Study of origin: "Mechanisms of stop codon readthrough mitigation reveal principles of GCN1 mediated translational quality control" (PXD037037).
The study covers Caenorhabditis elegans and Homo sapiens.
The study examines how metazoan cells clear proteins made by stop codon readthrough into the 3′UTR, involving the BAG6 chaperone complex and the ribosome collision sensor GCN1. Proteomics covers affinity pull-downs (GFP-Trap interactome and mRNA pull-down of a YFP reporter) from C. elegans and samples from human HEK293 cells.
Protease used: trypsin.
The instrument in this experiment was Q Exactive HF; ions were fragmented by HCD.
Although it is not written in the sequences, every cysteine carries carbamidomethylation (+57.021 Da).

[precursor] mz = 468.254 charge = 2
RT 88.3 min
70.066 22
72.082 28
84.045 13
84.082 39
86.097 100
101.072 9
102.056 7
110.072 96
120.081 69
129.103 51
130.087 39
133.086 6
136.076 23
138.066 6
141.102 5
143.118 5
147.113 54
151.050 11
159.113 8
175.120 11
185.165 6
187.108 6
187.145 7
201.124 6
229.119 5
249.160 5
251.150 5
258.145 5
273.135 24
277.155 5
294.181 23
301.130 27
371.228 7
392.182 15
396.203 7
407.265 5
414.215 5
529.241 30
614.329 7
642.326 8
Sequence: HYLDIFK, probability 0.98
Chemical formula: C46H66N10O11
Monoisotopic mass: 934.4913 Da
Bonds covered: 5 of 6
Protein match: Calx-beta domain-containing protein (ncx-1, G5EF08)
Observed mass: 934.493 Da
Residues whose order the peaks leave open: H1-Y2
Peak annotations:
- 86.097: imm. L/I
- 110.072: imm. H
- 120.081: imm. F
- 147.113: y1
- 129.103: y1-H2O
- 84.082: imm. K-NH3
- 130.087: y1-NH3
- 529.241: b4
- 301.130: b2
- 273.135: a2
- 136.076: imm. Y
- 294.181: y2
- 392.182: int(YLD)
- 642.326: b5
- 396.203: b3-H2O
- 614.329: a5
- 201.124: int(LD-CO)
- 277.155: y2-NH3
- 229.119: int(LD)
- 414.215: b3
- 407.265: y3